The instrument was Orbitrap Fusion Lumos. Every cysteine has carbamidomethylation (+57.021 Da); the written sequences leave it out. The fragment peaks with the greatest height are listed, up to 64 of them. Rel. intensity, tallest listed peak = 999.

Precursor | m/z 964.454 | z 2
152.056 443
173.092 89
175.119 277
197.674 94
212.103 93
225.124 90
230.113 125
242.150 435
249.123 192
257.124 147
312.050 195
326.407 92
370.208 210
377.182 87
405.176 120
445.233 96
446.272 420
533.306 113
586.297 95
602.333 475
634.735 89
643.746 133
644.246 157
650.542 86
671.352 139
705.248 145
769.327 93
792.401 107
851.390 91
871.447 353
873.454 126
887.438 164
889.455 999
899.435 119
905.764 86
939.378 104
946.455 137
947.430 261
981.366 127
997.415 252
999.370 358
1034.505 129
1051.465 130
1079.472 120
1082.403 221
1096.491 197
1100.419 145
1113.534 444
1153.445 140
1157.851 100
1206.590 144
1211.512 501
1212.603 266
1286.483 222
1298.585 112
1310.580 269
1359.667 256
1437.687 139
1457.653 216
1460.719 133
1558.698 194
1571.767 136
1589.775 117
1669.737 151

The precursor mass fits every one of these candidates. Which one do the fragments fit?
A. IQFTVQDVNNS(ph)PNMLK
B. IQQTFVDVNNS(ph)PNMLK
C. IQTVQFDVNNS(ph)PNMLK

B. b and y ions that find a matching peak: 6 for A, 10 for B and 6 for C.

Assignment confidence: very high
Matched peaks:
1211.51,y10
602.33,y5
1113.53,y10-H3PO4
242.15,b2
1310.58,y11
1212.60,y11-H3PO4
1359.67,y12-H3PO4
997.42,y8
1457.65,y12
370.21,b3
1096.49,y9
1558.70,y13
1669.74,y14-NH3
671.35,y6-H3PO4
1460.72,y13-H3PO4
899.44,y8-H3PO4
769.33,y6
225.12,b2-NH3
377.18,internal QTF